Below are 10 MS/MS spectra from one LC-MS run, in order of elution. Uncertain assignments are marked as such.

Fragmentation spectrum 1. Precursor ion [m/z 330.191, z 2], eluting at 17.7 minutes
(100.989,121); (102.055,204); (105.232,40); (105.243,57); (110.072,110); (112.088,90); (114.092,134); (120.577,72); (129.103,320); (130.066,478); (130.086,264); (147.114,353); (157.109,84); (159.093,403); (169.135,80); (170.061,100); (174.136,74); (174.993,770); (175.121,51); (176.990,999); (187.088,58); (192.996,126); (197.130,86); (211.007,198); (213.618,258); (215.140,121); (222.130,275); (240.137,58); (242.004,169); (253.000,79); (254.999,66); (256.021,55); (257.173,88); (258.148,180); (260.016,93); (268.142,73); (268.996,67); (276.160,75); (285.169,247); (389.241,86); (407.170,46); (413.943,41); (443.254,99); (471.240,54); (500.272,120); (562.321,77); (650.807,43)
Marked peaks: none made
Sequences that fit: unknown
Neutral mass: 658.367 Da

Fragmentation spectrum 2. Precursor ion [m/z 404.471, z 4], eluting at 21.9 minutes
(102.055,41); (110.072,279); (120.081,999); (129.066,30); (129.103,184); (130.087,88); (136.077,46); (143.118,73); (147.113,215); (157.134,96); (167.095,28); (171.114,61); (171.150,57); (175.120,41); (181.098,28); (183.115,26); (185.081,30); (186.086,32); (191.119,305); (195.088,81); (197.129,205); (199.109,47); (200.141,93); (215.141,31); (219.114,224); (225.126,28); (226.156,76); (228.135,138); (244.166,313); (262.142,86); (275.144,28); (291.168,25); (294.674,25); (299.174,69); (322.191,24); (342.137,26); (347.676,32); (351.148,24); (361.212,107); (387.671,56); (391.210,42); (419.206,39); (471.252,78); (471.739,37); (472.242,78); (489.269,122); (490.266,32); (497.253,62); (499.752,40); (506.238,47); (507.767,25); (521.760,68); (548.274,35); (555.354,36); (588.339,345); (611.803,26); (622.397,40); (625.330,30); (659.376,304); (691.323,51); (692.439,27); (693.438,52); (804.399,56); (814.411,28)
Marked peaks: 147.11 is y1 +K, 244.17 is y2 +P, 555.35 is y5 +PTI, 219.11 is b4++, 490.27 is b14+++, 129.10 is y1-H2O, 130.09 is y1-NH3, 226.16 is y2-H2O, 225.13 is b2-H2O, 419.21 is b4-H2O, 506.24 is b5-H2O, 691.32 is b7-H2O, 804.40 is b8-H2O, 521.76 is b10-H2O++, 102.06 is a1, 215.14 is a2, 299.17 is internal-ANI, 110.07 is imm. H
Sequences that fit:
* ELGHSANIHTPTIPK: 0.90
Modified residues: none; Calculated mass: 1613.8526 Da; Share of listed intensity explained: 31%; Backbone bonds with an ion: 4 of 14; Neutral mass: 1613.855 Da
Probable co-eluting peptide: FAVQVDK (2+), giving 262.14 is y2, 361.21 is y3, 489.27 is y4, 588.34 is y5, 659.38 is y6

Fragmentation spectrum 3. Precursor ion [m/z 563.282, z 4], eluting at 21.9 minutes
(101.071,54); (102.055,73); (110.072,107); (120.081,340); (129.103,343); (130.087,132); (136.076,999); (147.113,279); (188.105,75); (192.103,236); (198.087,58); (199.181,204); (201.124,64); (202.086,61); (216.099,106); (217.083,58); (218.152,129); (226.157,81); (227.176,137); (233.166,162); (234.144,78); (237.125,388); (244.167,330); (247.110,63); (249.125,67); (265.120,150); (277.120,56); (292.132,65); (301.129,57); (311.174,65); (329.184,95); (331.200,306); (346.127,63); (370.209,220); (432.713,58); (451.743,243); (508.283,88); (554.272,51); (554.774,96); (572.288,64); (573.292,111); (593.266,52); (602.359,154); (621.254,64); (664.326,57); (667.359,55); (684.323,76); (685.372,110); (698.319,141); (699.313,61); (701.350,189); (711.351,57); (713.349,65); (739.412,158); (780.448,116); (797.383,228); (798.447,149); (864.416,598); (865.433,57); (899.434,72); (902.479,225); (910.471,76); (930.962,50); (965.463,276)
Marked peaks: none made
Sequences that fit: unidentified
Neutral mass: 2249.099 Da

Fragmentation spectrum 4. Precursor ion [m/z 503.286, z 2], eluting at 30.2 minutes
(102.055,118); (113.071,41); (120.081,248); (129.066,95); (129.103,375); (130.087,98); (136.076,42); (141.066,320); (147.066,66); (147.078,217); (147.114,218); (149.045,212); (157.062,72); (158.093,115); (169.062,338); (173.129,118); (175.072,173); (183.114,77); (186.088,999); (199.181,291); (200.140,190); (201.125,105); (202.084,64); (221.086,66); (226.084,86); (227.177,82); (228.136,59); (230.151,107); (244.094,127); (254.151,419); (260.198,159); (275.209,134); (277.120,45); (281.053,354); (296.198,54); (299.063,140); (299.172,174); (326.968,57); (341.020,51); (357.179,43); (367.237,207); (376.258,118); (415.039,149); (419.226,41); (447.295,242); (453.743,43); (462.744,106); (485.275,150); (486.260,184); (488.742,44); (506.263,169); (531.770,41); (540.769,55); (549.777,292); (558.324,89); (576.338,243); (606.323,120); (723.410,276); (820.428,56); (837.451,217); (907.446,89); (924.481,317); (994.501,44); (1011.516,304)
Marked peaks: 147.11 is y1 +K, 200.14 is b2 +KA, 486.26 is b5 +TNA, 129.10 is y1-H2O, 130.09 is y1-NH3, 183.11 is b2-NH3
Sequences that fit:
* KATNAHVHK: 0.25
* other: 0.75
Neutral mass: 1004.557 Da

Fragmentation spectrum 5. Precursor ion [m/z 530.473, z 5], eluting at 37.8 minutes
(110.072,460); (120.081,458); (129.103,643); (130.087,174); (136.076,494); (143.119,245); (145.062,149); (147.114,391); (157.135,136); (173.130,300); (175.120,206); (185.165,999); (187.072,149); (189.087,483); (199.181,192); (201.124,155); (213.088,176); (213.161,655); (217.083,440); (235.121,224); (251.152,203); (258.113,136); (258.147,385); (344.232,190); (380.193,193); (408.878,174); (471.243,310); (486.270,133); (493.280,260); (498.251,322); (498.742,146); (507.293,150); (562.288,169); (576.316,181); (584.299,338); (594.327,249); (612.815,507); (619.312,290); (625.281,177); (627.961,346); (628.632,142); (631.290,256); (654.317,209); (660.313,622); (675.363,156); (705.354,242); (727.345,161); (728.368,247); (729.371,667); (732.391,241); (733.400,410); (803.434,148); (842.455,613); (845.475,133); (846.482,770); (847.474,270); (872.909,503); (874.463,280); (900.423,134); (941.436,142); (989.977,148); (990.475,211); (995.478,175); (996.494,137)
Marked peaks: 175.12 is y1 +R, 584.30 is y10++, 612.82 is y11++ +G, 408.88 is y11+++, 705.35 is y13++ +GQ, 872.91 is y16++ +GYD, 941.44 is y17++ +H, 627.96 is y17+++, 989.98 is y18++ +P, 660.31 is y18+++, 145.06 is b2 +SG, 258.15 is b3 +L, 110.07 is imm. H, 136.08 is imm. Y, 990.48 is y18++ iso1
Sequences that fit:
* SGLVLSLPHGYDGQGPEHSSGRLER: 0.90
Modified residues: none; Calculated mass: 2647.3103 Da; Share of listed intensity explained: 26%; Backbone bonds with an ion: 9 of 24; Neutral mass: 2647.329 Da

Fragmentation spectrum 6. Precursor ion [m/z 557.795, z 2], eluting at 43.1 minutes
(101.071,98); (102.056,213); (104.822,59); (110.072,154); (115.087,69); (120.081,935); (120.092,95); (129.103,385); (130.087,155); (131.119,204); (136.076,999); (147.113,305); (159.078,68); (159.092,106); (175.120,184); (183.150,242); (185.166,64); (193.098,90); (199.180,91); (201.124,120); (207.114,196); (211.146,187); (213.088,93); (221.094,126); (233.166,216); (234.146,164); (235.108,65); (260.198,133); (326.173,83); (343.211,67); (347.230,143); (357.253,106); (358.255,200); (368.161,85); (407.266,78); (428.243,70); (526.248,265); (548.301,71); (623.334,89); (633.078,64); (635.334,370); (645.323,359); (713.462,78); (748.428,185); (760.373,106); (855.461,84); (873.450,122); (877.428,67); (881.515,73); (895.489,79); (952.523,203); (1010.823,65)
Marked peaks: none made
Sequences that fit: unidentified
Neutral mass: 1113.575 Da

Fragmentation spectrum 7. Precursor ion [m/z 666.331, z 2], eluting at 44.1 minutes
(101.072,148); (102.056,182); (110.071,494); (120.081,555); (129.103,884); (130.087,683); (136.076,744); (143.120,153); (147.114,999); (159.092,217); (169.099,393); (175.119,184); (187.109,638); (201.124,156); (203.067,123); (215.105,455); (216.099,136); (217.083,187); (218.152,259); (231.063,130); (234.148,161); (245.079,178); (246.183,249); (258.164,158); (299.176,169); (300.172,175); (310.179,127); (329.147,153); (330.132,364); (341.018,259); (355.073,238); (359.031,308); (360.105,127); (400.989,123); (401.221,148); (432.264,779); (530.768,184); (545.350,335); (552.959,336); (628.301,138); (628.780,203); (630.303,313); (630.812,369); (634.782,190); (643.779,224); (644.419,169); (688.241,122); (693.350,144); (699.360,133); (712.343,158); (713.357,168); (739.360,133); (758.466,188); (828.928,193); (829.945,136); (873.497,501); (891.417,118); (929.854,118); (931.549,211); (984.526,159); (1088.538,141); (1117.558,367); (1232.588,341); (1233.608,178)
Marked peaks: none made
Sequences that fit: no peptide assigned
Neutral mass: 1330.647 Da

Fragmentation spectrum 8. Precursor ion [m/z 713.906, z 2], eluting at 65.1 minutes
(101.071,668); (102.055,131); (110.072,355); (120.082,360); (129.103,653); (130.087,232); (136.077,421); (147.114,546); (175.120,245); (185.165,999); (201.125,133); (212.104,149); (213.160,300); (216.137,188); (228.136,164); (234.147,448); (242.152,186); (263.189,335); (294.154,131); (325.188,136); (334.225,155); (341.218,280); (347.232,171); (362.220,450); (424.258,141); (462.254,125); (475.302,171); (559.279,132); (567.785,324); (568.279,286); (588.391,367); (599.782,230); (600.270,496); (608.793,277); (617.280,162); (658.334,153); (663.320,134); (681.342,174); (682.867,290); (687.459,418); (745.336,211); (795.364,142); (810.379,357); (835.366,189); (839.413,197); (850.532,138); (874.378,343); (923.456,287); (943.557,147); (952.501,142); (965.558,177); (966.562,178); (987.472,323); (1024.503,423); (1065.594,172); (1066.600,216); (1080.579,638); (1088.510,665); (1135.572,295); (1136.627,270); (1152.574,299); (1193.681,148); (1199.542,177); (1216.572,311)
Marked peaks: 147.11 is y1 +K, 234.15 is y2 +S, 347.23 is y3 +I, 462.25 is y4 +D, 965.56 is b9, 1080.58 is b10 +D, 1193.68 is b11 +I, 129.10 is y1-H2O, 130.09 is y1-NH3, 216.14 is y2-H2O, 966.56 is b9 iso1
Sequences that fit:
* (ac)-MSVPIPGIKDISK: 0.30
* other: 0.70
Neutral mass: 1425.797 Da

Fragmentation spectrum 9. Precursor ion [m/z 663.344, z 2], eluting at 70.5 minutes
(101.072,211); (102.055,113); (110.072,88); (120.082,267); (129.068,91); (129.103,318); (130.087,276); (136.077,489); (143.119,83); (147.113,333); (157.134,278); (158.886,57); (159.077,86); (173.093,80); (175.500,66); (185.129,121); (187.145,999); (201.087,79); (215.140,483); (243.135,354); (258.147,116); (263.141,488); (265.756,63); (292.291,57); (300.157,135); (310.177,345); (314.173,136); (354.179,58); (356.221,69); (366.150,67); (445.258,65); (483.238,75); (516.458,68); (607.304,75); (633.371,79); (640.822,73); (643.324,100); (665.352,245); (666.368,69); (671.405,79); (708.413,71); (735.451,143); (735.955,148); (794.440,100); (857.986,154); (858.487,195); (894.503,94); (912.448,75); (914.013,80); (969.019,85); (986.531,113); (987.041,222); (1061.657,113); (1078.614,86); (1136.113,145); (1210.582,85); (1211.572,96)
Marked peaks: none made
Sequences that fit: unknown
Neutral mass: 1324.673 Da

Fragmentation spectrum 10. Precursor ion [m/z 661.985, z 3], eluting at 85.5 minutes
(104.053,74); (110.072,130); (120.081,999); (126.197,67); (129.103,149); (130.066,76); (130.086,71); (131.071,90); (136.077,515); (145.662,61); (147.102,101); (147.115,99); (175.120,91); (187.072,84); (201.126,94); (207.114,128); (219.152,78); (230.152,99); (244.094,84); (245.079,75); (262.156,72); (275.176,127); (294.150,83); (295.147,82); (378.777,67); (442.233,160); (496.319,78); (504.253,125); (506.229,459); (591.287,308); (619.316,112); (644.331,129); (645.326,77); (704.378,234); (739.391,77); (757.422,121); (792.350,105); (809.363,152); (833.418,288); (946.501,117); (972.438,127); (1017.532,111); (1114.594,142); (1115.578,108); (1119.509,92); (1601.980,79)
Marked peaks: 147.12 is y1 +K, 294.15 is y2 +M(ox), 506.23 is y4 +PD, 619.32 is y5 +I, 809.36 is b6, 972.44 is b7 +Y, 1119.51 is b8 +F, 129.10 is y1-H2O, 130.09 is y1-NH3, 230.15 is y2-CH4SO, 442.23 is y4-CH4SO, 792.35 is b6-NH3, 245.08 is internal-DE, 295.15 is internal-FF, 104.05 is imm. M, 110.07 is imm. H, 120.08 is imm. F, 136.08 is imm. Y
Sequences that fit:
* QHDEWLYFFVIPDM(ox)K: 0.95
Modified residues: oxidation on M14; Calculated mass: 1982.9237 Da; Share of listed intensity explained: 53%; Backbone bonds with an ion: 7 of 14; Neutral mass: 1982.933 Da

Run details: Organism of origin: Saccharomyces cerevisiae. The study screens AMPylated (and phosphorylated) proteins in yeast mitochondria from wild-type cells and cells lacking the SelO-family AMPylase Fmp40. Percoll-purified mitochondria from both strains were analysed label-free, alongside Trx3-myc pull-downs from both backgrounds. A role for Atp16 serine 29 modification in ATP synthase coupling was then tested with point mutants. Experimental condition: material: mitochondria; genotype: fmp40 deletion; method: Orbitrap Exploris 480, DDA positive mode. Protein digestion was performed with trypsin. The fragments were produced by HCD.